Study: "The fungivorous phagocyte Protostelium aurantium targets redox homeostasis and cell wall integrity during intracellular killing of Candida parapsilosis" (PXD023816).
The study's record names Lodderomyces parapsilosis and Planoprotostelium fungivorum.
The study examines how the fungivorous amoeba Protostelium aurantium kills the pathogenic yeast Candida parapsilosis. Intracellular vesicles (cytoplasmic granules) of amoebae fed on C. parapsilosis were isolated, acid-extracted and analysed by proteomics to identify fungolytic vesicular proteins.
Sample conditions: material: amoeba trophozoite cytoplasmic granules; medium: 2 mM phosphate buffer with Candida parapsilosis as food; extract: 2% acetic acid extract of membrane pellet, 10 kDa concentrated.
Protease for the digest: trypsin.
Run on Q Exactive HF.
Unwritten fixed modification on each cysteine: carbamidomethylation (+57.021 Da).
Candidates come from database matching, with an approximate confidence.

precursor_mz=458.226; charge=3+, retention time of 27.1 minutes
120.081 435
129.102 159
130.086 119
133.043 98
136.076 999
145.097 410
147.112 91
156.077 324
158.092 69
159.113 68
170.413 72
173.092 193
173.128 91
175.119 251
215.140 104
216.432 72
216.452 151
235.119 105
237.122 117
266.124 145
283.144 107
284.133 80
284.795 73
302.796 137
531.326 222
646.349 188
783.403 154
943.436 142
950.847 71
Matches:
1. TAASVCHDGVSLR	0.99
Modified residues: only the fixed ones
Chemical formula: C55H93N19O20S
Matched intensity: 33%
Backbone bonds with an ion: 6 of 12
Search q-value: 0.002
Interpreted peaks:
120.081 435 unassigned
129.102 159 unassigned
130.086 119 unassigned
133.043 98 imm. C(cam)
136.076 999 unassigned
145.097 410 a2
147.112 91 unassigned
156.077 324 unassigned
158.092 69 y1-NH3
159.113 68 unassigned
170.413 72 unassigned
173.092 193 b2
173.128 91 unassigned
175.119 251 y1
215.140 104 unassigned
216.432 72 unassigned
216.452 151 unassigned
235.119 105 unassigned
237.122 117 unassigned
266.124 145 unassigned
283.144 107 unassigned
284.133 80 unassigned
284.795 73 unassigned
302.796 137 unassigned
531.326 222 y5
646.349 188 y6
783.403 154 y7
943.436 142 y8
950.847 71 unassigned